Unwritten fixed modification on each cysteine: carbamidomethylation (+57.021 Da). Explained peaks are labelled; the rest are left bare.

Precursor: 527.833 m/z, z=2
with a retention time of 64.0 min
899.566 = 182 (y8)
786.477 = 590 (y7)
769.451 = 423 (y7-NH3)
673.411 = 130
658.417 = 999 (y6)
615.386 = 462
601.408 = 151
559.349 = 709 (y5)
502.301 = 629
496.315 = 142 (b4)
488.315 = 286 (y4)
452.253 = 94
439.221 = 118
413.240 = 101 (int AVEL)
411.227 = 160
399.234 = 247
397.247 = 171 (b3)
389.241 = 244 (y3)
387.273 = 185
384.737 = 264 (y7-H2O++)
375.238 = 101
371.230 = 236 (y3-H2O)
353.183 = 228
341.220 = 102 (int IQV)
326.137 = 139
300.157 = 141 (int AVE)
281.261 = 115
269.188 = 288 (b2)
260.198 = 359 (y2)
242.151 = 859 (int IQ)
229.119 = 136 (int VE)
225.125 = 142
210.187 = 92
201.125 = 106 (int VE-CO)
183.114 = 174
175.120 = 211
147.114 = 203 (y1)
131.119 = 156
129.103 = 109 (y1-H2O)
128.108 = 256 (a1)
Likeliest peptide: [Acetyl]-IIQVAVELK, 99%
Mods: acetylation on the N-terminus; Chemical formula: C49H87N11O14; Theoretical neutral mass: 1053.6434 Da; Bond coverage: 8 of 8; From protein: Breast cancer anti-estrogen resistance protein 3 (BCAR3, O75815); Location: 630-638; Residues the ladder does not order: none

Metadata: Derived from Homo sapiens. Proteins were proteolysed with trypsin. The technique used to fragment the peptides was HCD.